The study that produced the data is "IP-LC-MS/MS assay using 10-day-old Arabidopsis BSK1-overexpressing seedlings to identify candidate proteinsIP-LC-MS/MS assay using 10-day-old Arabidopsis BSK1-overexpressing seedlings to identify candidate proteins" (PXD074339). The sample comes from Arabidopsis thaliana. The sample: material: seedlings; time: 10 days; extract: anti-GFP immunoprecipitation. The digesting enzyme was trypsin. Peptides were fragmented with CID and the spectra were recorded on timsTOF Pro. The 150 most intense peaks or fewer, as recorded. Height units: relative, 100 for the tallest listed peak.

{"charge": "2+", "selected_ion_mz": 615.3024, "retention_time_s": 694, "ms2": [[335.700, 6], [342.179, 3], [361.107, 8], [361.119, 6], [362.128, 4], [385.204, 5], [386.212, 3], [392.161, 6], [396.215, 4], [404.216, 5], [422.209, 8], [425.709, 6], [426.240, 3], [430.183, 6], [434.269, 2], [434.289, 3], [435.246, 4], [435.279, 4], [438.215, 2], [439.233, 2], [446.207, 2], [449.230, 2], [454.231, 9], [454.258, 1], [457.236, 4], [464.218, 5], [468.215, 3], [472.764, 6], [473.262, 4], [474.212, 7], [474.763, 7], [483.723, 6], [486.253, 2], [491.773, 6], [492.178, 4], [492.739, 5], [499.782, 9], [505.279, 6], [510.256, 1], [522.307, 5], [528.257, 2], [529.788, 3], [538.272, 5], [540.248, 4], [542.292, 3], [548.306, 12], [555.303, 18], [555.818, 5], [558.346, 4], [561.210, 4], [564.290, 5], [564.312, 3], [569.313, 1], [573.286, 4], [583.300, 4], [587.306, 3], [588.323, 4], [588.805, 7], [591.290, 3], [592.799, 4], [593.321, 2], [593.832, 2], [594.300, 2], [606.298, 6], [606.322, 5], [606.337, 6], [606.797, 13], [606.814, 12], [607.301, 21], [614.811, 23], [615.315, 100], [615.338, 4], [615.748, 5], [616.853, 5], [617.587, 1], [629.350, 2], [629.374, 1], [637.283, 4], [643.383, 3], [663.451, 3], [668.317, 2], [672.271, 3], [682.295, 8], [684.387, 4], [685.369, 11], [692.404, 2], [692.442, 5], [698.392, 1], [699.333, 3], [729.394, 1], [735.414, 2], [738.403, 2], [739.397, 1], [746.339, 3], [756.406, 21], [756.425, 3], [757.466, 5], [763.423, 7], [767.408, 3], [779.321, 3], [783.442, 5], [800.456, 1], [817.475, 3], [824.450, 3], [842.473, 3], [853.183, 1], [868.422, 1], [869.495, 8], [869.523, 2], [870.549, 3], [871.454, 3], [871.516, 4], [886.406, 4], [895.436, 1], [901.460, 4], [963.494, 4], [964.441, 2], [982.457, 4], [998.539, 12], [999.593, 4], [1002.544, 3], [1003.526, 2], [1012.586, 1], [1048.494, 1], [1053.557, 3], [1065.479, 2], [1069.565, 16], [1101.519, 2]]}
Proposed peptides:
1. C(+57.02)AEIAHNVSTK	firm, 99%
PTMs: carbamidomethylation on C1; Chemical formula: C50H84N16O18S; Monoisotopic mass: 1228.5870 Da; Share of listed intensity explained: 21%; Cleavages seen: 8 of 10; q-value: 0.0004; Organism: Arabidopsis thaliana; Neutral mass: 1228.590 Da; Order taken from the database: V8-S9, T10-K11
Fragment annotation: b(3) = 361.119 | y(8)-H2O^2 = 426.240 | y(4) = 434.269 | y(8)^2 = 435.246 | int HNVS = 438.215 | a(4) = 446.207 | b(4) = 474.212 | y(5) = 548.306 | precursor-H2O^2 = 606.298 | precursor-NH3^2 = 606.797 | b(6) = 682.295 | y(6) = 685.369 | y(7)-H2O = 738.403 | y(7) = 756.406 | b(7)-NH3 = 779.321 | y(8) = 869.495 | b(9)-H2O = 964.441 | b(9) = 982.457 | y(9) = 998.539 | b(10)-H2O = 1065.479 | y(10) = 1069.565